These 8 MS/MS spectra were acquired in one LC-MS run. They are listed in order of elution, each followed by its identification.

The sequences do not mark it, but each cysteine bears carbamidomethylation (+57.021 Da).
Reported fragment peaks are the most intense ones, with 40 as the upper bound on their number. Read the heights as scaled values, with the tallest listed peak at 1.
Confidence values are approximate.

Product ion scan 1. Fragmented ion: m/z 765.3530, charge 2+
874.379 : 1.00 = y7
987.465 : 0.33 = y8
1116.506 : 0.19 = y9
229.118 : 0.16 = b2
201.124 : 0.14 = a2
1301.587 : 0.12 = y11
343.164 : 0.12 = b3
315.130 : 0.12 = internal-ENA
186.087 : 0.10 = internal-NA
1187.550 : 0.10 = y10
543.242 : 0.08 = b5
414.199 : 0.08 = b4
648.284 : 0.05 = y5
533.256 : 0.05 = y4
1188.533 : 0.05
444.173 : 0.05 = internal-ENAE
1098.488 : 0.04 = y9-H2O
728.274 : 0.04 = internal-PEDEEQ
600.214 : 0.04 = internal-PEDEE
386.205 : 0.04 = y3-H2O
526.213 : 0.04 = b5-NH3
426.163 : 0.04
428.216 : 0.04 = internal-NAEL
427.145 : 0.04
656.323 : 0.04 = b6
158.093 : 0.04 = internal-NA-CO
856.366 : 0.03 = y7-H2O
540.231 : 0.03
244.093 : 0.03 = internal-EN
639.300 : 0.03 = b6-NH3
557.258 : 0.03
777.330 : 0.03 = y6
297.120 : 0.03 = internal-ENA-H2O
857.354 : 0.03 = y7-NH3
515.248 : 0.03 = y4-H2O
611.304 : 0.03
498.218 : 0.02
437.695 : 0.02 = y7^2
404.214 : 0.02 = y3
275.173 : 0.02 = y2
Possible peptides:
#1 VENAELPEDEEQK (99%)
Chemical formula: C63H100N16O28
Monoisotopic mass: 1528.6893 Da
Intensity explained: 93%

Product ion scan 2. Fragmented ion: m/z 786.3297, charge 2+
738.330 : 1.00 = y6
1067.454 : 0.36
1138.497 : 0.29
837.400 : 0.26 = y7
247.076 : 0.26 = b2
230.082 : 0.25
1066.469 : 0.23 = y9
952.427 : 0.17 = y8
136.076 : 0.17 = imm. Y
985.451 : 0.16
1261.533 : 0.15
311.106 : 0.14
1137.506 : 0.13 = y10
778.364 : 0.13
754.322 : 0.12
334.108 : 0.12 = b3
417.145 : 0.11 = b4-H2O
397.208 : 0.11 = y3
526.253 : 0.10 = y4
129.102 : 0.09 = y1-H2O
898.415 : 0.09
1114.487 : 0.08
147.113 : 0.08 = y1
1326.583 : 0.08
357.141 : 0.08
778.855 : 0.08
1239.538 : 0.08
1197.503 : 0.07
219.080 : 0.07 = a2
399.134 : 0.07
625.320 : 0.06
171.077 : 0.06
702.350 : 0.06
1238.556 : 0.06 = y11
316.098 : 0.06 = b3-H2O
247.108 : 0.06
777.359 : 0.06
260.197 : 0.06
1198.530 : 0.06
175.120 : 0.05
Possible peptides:
#1 MDSTANDVPDESYK (99%)
Chemical formula: C64H98N16O28S
Monoisotopic mass: 1570.6457 Da
Intensity explained: 53%

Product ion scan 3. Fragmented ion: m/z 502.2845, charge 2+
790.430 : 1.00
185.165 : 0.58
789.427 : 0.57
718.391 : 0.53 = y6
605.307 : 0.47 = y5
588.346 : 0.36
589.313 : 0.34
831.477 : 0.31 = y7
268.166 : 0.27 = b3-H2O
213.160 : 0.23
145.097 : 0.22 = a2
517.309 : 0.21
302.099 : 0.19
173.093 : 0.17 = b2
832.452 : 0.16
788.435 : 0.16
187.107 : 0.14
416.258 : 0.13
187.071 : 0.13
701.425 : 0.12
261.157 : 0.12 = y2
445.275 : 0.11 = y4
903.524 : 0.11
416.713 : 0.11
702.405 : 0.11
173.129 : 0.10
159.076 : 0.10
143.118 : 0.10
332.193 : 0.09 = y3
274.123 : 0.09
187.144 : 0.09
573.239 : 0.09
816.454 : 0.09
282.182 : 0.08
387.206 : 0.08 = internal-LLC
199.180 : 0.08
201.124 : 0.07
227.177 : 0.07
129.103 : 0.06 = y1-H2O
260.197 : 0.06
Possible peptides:
#1 ATLLCLANK (99%)
Chemical formula: C43H78N12O13S
Monoisotopic mass: 1002.5532 Da
Intensity explained: 30%

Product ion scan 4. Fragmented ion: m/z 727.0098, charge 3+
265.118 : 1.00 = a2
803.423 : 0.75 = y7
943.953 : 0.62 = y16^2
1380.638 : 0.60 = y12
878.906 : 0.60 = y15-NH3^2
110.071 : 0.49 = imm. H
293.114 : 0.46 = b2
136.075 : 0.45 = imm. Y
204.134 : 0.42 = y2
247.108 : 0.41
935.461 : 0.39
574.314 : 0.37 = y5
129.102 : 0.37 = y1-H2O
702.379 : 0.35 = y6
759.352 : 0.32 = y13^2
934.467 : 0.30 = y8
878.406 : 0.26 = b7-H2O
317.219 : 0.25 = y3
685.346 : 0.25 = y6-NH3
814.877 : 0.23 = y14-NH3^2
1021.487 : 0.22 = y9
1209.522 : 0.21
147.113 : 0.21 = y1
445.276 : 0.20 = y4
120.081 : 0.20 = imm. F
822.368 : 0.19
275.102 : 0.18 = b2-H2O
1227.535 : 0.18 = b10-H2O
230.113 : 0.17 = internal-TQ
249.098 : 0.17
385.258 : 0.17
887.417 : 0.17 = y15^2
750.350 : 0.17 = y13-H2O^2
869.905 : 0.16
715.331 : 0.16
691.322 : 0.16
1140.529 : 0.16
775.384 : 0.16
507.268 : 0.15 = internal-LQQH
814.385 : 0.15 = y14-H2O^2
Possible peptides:
#1 EYLQQHPDFSMTQEQIGK (99%)
Chemical formula: C95H143N25O32S
Monoisotopic mass: 2178.0052 Da
Intensity explained: 81%

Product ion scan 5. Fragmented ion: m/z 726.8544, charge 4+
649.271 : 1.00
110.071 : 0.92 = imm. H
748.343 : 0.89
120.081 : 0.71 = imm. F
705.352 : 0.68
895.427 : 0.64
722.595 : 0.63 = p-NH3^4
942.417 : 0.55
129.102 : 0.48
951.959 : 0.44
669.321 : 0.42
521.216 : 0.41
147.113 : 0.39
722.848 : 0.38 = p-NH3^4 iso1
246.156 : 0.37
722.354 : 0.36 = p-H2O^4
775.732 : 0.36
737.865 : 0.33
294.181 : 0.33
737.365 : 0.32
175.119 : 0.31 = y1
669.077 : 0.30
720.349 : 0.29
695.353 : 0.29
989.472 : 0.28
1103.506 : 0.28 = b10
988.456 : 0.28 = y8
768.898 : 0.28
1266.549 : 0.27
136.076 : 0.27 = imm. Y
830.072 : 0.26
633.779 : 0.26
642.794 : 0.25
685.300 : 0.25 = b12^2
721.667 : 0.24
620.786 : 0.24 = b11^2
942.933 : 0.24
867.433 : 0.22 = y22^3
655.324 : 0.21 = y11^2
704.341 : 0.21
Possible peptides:
#1 SGCLYHGTVQHELLHALGFNHEQTR (90%)
Chemical formula: C126H190N40O38S
Monoisotopic mass: 2903.3885 Da
Intensity explained: 32%
Another precursor seems to contribute: GPQLYHMDPSGTFVQCDAR (3+), giving 246.156 -> y2 | 521.216 -> y4 | 649.271 -> y5 | 748.343 -> y6 | 942.417 -> b8

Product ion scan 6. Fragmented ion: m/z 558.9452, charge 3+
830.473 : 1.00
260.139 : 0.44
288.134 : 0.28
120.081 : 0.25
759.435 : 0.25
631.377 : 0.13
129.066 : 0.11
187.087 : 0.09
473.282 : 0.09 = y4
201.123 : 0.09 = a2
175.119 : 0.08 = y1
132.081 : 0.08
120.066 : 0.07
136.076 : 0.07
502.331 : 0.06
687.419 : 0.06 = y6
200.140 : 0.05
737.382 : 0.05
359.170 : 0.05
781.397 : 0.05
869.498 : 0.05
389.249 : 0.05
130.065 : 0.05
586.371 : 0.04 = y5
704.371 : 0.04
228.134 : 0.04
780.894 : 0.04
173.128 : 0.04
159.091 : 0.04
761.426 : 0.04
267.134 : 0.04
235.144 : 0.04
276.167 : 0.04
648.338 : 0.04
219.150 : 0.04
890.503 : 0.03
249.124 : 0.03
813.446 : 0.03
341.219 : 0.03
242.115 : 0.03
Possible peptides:
#1 DLNCM(ox)APGLTIQAVR (90%)
Chemical formula: C69H119N21O23S2
Monoisotopic mass: 1673.8229 Da
Intensity explained: 9%
Another precursor seems to contribute: TWAQELLTR (2+), giving 276.167 -> y2 | 288.134 -> b2 | 359.170 -> b3 | 389.249 -> y3 | 502.331 -> y4 | 631.377 -> y5 | 759.435 -> y6 | 830.473 -> y7

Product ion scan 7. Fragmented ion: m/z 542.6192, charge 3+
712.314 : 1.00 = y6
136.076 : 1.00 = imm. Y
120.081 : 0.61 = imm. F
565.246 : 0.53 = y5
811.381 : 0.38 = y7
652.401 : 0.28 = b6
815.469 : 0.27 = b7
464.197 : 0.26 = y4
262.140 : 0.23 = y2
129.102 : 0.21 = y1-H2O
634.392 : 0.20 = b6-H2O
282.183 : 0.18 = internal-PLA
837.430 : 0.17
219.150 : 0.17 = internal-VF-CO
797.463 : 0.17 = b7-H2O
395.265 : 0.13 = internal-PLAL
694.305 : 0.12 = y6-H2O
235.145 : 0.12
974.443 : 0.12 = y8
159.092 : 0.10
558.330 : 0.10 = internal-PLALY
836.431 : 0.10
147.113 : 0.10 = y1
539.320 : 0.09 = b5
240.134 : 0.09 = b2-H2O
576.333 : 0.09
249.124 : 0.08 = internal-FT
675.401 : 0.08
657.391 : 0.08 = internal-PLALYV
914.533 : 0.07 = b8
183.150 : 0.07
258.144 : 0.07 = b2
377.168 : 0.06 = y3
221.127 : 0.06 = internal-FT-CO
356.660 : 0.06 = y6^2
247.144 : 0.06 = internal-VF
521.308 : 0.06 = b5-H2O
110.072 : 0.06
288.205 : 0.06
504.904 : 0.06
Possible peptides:
#1 EKPLALYVFTSDDK (99%)
Chemical formula: C75H116N16O24
Monoisotopic mass: 1624.8348 Da
Intensity explained: 88%

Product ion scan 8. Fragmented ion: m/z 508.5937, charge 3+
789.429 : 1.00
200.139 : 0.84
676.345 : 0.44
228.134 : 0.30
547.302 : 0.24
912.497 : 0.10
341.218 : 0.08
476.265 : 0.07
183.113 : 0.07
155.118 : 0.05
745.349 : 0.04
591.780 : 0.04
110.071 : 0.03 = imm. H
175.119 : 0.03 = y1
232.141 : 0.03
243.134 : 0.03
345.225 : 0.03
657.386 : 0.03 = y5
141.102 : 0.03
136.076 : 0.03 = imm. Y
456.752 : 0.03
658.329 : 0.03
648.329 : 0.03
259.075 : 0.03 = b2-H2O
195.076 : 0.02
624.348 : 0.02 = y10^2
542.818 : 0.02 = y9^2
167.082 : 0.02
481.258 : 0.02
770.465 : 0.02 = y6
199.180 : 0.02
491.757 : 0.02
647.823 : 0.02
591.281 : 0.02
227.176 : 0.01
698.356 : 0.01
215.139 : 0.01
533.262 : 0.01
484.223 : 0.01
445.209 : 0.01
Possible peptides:
#1 EM(ox)YSNILHVFVR (90%)
Chemical formula: C69H106N18O19S
Monoisotopic mass: 1522.7602 Da
Intensity explained: 5%
Another precursor seems to contribute: NILEAMIGR (2+), giving 228.134 -> b2 | 232.141 -> y2 | 341.218 -> b3 | 345.225 -> y3 | 476.265 -> y4 | 547.302 -> y5 | 676.345 -> y6 | 789.429 -> y7

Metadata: The sample analysed here came from Scophthalmus maximus. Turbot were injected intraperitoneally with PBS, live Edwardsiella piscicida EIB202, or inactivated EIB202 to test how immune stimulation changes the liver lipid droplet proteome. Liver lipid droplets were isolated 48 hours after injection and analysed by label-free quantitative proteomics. Conditions of this sample: material: liver lipid droplets; time: 48 hours post-injection; treatment: PBS injection (control). Proteolysis: trypsin. Spectra were acquired by HCD fragmentation; the instrument was Q Exactive HF.